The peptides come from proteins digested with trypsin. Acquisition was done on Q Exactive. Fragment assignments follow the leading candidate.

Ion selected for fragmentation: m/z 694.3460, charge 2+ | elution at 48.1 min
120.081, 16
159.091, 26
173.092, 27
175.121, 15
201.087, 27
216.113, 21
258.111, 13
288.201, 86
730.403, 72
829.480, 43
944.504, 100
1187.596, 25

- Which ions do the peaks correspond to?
  175.121: y1 | 288.201: y2 | 730.403: y6 | 829.480: y7 | 944.504: y8 | 1187.596: y10 | 201.087: b2 | 258.111: b3 | 173.092: a2 | 159.091: imm W

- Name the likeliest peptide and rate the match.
  1. AEGWDVEVVDLR, 99%

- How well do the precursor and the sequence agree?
  The error is -0.4 ppm relative to the theoretical m/z of 694.3462.

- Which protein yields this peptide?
  Pyruvate dehydrogenase E1 component subunit beta (RAM_38895, A0A9R0P4M4), residues 224 to 235.

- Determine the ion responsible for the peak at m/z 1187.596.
  The peak at m/z 1187.596 comes from y10, that is, the last 10 residues (GWDVEVVDLR), charge 1+.